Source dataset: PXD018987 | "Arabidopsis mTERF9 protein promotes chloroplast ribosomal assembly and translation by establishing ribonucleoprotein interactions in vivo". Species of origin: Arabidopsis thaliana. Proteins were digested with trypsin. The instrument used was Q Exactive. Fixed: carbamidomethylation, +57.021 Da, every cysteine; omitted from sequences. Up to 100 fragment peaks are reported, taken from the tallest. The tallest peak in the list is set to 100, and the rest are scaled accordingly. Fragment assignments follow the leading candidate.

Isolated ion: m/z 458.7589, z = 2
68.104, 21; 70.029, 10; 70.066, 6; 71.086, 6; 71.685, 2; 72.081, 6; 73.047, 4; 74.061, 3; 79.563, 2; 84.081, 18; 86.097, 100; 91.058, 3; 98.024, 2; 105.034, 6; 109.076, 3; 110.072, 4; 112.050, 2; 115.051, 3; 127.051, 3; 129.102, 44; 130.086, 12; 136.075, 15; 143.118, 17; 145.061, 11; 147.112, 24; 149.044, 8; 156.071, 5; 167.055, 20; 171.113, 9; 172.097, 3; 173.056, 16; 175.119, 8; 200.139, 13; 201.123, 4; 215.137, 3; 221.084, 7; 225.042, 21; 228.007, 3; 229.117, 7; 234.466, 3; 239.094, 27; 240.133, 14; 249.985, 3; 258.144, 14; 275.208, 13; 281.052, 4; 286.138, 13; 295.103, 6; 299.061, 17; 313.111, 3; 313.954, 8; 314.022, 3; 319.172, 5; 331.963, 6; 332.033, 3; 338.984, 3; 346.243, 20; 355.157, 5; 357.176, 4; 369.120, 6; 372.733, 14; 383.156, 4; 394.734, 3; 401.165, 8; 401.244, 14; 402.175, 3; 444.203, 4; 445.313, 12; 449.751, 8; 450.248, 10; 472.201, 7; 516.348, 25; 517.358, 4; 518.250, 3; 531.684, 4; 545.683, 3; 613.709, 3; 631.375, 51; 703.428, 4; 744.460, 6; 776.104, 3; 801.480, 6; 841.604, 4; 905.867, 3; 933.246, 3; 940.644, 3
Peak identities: 72.081 [imm(V)] | 84.081 [imm(K-NH3)] | 86.097 [imm(L/I)] | 129.102 [y1-H2O] | 130.086 [y1-NH3] | 143.118 [internal-GL-CO] | 145.061 [a2] | 147.112 [y1] | 171.113 [internal-GL] | 173.056 [b2] | 200.139 [internal-AK] | 201.123 [internal-LD-CO] | 229.117 [internal-LD] | 258.144 [a3] | 275.208 [y2] | 286.138 [b3] | 346.243 [y3] | 357.176 [internal-GLDA] | 372.733 [y7(2+)] | 383.156 [b4-H2O] | 401.165 [b4] | 401.244 [y8(2+)] | 445.313 [y4] | 449.751 [precursor-H2O(2+)] | 450.248 [precursor-NH3(2+)] | 472.201 [b5] | 516.348 [y5] | 631.375 [y6] | 744.460 [y7] | 801.480 [y8]
What it could be:
1. N[Deamidated]GLDAVAKK, 99%
Mods: deamidation on N1
Chemical formula: C39H69N11O14
Precursor error: +0.8 ppm
Matched intensity: 60%
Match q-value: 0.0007
Organism: Arabidopsis thaliana